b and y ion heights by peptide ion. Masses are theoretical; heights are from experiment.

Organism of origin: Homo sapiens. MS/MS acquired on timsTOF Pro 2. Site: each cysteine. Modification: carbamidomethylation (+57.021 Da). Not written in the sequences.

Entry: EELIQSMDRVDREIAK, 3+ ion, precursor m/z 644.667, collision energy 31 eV
[259.092,721] = b2
[308.692,279] = y5++
[372.177,483] = b3
[613.319,423] = b5
[616.824,771] = y10++
[660.340,632] = y11++
[724.370,1000] = y12++
[780.912,458] = y13++
[801.383,522] = b13++
[837.454,527] = y14++
[893.444,552] = b15++
[901.975,358] = y15++
[946.419,229] = b8
[1316.615,368] = b11

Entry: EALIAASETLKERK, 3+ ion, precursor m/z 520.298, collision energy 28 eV
[303.214,60] = y2
[314.171,49] = b3
[387.745,65] = y6++
[427.255,41] = b4
[432.257,79] = y3
[452.267,64] = y7++
[495.783,104] = y8++
[531.301,205] = y9++
[560.352,68] = y4
[566.820,1000] = y10++
[569.329,60] = b6
[623.362,329] = y11++
[673.436,52] = y5
[679.904,242] = y12++
[715.422,50] = y13++
[774.483,76] = y6
[785.404,24] = b8
[903.526,50] = y7
[990.558,103] = y8
[1061.595,43] = y9
[1132.632,55] = y10

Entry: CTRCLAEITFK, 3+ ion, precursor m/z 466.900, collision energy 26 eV
[289.612,896] = b4++
[294.181,390] = y2
[346.154,558] = b5++
[395.229,593] = y3
[418.187,343] = b3
[508.313,401] = y4
[569.308,390] = y9++
[578.217,785] = b4
[619.832,122] = y10++
[637.356,640] = y5
[691.301,291] = b5
[708.393,1000] = y6
[762.339,326] = b6
[821.477,436] = y7
[891.381,331] = b7

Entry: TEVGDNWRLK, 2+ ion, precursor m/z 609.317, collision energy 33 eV
[231.098,530] = b2
[260.197,327] = y2
[330.166,223] = b3
[416.298,1000] = y3
[502.214,406] = b5
[716.420,262] = y5
[831.447,386] = y6
[888.469,832] = y7
[958.438,317] = b8
[987.537,886] = y8
[1071.522,386] = b9

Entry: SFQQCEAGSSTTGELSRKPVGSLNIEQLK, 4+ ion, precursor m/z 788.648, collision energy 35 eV
[235.108,1000] = b2
[363.166,267] = b3
[429.258,67] = y7++
[491.225,452] = b4
[599.346,733] = y11++
[744.425,193] = y6
[841.502,970] = y15++
[857.509,919] = y7
[934.534,970] = y17++
[944.541,704] = y8
[985.057,874] = y18++
[995.389,630] = b9
[1001.563,363] = y9
[1035.581,911] = y19++
[1079.097,837] = y20++
[1082.421,170] = b10
[1100.631,311] = y10
[1151.124,674] = y22++
[1186.643,637] = y23++
[1197.684,407] = y11

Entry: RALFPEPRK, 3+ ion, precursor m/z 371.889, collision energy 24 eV
[303.214,511] = y2
[313.685,356] = y5++
[341.230,553] = b3
[400.267,398] = y3
[488.298,1000] = b4
[529.309,405] = y4
[585.351,348] = b5
[626.362,405] = y5

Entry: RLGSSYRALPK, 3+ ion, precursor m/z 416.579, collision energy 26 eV
[244.166,318] = y2
[270.192,277] = b2
[327.214,255] = b3
[357.250,284] = y3
[410.725,782] = b7++
[414.246,180] = b4
[428.287,219] = y4
[446.243,464] = b8++
[489.772,204] = y9++
[501.278,240] = b5
[502.785,1000] = b9++
[546.314,240] = y10++
[551.312,238] = b10++
[664.341,265] = b6
[978.537,68] = y9

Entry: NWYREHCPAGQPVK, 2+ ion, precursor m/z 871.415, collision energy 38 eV
[343.234,938] = y3
[696.404,1000] = y7
[886.395,531] = b6
[1122.536,726] = y10
[1214.516,442] = b9

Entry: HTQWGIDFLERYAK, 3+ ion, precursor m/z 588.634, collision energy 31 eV
[367.172,723] = b3
[381.213,490] = y3
[463.758,1000] = y7++
[521.272,716] = y8++
[537.314,426] = y4
[553.252,709] = b4
[577.814,690] = y9++
[610.273,871] = b5
[666.357,652] = y5
[699.364,548] = y11++
[723.357,697] = b6
[763.394,690] = y12++
[779.441,639] = y6
[809.394,735] = b13++
[813.917,749] = y13++
[838.384,555] = b7
[926.509,439] = y7
[985.453,606] = b8
[1041.536,781] = y8
[1211.642,310] = y10
[1397.721,187] = y11

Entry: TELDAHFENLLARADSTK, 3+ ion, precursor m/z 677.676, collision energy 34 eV
[335.193,260] = y3
[344.182,370] = b3
[459.209,358] = b4
[472.211,642] = b8++
[487.785,1000] = y9++
[529.233,642] = b9++
[530.246,364] = b5
[609.328,763] = y11++
[667.305,254] = b6
[677.358,699] = y6
[677.836,595] = b12++
[748.395,746] = y7
[751.392,682] = y13++
[755.886,804] = b13++
[786.910,642] = y14++
[814.373,422] = b7
[844.424,827] = y15++
[848.918,416] = b15++
[861.479,335] = y8
[892.434,555] = b16++
[900.966,763] = y16++
[942.958,358] = b17++
[943.416,746] = b8
[1057.458,410] = b9
[1088.606,272] = y10
[1170.543,324] = b10
[1217.648,335] = y11

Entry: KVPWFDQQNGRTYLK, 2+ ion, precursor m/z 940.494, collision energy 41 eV
[423.260,158] = y3
[658.371,1000] = b5
[773.398,211] = b6
[901.457,211] = b7
[1200.580,982] = b10
[1369.686,807] = y11

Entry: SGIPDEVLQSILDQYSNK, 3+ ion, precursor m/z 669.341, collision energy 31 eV
[261.156,381] = y2
[320.158,419] = y5++
[348.188,347] = y3
[355.198,347] = b4
[434.214,106] = y7++
[511.251,370] = y4
[598.301,438] = y10++
[599.267,709] = b6
[639.310,189] = y5
[698.336,404] = b7
[754.337,494] = y6
[811.420,427] = b8
[826.412,143] = y14++
[867.421,1000] = y7
[874.939,494] = y15++
[939.478,268] = b9
[980.505,260] = y8
[1026.510,441] = b10
[1067.537,294] = y9
[1139.594,223] = b11
[1195.595,260] = y10
[1308.679,298] = y11

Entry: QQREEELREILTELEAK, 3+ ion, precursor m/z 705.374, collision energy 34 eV
[347.193,444] = y3
[413.226,324] = b3
[460.277,621] = y4
[599.794,417] = b9++
[657.885,588] = y11++
[712.878,644] = b11++
[722.406,504] = y12++
[800.353,361] = b6
[803.451,218] = y7
[827.923,611] = b13++
[884.465,1000] = b14++
[929.499,537] = y15++
[948.987,431] = b15++
[984.505,653] = b16++
[993.529,435] = y16++
[1045.578,199] = y9

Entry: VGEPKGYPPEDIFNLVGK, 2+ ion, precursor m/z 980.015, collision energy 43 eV
[677.398,678] = y6
[731.372,705] = b7
[1169.547,696] = b11
[1228.657,522] = y11
[1282.631,339] = b12
[1448.742,1000] = y13